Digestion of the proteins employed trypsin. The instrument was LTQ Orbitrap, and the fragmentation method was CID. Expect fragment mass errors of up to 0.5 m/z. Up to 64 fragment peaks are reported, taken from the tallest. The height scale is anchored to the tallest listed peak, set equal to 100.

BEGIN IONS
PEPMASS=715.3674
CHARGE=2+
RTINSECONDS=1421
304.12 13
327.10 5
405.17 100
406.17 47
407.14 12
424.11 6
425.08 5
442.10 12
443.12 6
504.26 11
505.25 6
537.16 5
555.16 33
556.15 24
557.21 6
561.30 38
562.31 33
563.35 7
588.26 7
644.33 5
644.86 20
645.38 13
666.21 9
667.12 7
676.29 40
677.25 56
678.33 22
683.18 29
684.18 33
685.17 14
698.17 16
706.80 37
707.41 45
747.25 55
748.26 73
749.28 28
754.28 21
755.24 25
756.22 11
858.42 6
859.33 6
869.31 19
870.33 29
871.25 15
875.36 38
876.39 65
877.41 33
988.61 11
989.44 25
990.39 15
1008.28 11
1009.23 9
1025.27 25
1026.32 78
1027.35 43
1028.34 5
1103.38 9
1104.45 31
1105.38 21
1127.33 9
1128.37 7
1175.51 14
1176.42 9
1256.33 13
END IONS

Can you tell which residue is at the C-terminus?
That is arginine (R).

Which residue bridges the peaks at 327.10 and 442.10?
That is a gap of 115.00, so it matches aspartate (D) (residue mass 115.03).

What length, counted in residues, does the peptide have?
14 amino acid residues.

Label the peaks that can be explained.
304.12 y2 +ER, 405.17 y3 +T, 504.26 y4 +V, 561.30 y5 +G, 676.29 y6 +D, 747.25 y7 +A, 875.36 y8 +Q, 988.61 y9 +L, 1103.38 y10 +D, 644.33 y12 2+ +LA, 327.10 b4, 442.10 b5 +D, 555.16 b6 +L, 683.18 b7 +Q, 754.28 b8 +A, 869.31 b9 +D, 1025.27 b11 +GV, 858.42 y8-NH3, 424.11 b5-H2O, 537.16 b6-H2O, 666.21 b7-NH3, 1008.28 b11-NH3, 1009.23 b11-NH3 isotope

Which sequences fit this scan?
{"AALADLQADGVTER": "confident, 99%"}

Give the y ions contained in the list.
y2, y3, y4, y5, y6, y7, y8, y9, y10 and y12.